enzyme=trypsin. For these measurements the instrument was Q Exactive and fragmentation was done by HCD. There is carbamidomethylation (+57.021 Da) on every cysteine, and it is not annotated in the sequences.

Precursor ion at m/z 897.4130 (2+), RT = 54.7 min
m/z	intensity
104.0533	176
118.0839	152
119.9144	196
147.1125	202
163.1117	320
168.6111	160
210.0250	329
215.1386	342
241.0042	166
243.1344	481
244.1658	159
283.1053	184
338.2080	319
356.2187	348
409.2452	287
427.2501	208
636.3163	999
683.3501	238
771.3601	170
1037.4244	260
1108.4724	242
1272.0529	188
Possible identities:
1. ELLAMQAGNDDPFNMK [90%]
Monoisotopic mass: 1792.8124 Da | Matched intensity: 63% | Bond coverage: 7 of 15 | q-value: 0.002 | Precursor neutral mass: 1792.811 Da | Order not shown by the fragments: E1-L2, M5-Q6, G8-D11, P12-M15
Interpreted peaks:
immonium M: 104.0533
y1: 147.1125
a2: 215.1386
b2: 243.1344
b3-H2O: 338.2080
b3: 356.2187
b4-H2O: 409.2452
b4: 427.2501
y5: 636.3163
y9: 1037.4244
y10: 1108.4724